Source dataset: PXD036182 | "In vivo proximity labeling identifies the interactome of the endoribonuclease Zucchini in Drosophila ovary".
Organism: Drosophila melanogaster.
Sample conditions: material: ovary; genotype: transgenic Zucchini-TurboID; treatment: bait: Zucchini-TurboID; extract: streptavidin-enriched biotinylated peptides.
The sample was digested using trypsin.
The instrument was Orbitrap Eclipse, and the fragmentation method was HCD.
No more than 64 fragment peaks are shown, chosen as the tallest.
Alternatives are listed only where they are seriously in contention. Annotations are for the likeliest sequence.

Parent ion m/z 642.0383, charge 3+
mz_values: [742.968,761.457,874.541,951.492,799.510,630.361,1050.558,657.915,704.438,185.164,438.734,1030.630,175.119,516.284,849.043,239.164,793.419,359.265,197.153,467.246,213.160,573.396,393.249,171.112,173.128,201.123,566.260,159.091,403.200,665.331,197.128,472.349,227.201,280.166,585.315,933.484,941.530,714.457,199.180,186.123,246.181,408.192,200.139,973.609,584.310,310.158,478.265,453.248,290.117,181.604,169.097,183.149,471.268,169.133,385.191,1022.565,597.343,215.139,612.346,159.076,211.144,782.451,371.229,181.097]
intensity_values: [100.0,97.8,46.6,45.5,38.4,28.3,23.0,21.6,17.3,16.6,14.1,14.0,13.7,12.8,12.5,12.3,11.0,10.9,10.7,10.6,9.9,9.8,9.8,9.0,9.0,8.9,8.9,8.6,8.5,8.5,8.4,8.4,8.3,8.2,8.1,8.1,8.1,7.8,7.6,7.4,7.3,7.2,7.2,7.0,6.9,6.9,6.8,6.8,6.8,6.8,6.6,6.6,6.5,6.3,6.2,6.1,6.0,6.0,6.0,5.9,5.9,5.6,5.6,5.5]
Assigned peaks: 246.181 is y2 +VK, 359.265 is y3 +L, 472.349 is y4 +L, 573.396 is y5 +T, 704.438 is y6 +M, 761.457 is y7 +G, 874.541 is y8 +L, 973.609 is y9 +V, 1030.630 is y10 +G, 186.123 is b1 +(cam)-K, 630.361 is b5, 793.419 is b6 +Y, 951.492 is b8 +TG, 1050.558 is b9 +V, 612.346 is b5-18, 438.734 is b7-18^2, 933.484 is b8-18, 467.246 is b8-18^2, 1022.565 is a9, 159.076 is int(TG), 171.112 is int(LG), 173.128 is int(SL-28), 183.149 is int(LP-28), 185.164 is int(VL-28), 197.128 is int(TL-18), 201.123 is int(SL), 211.144 is int(LP), 213.160 is int(VL), 215.139 is int(TL), 290.117 is int(GMT), 371.229 is int(TGVL), 403.200 is int(LGMT), 408.192 is int(PFY), 566.260 is int(PFYTG), 665.331 is int(PFYTGV)
Best hit: (cam)-KSLPFYTGVLGMTLLVK - weak, 55% / K(cam)SLPFYTGVLGMTLLVK - very weak, 30%
Protein: Lactoylglutathione lyase (Glo1, A1Z6X6)
Location: 40-56
Organism: Drosophila melanogaster
Observed mass: 1923.093 Da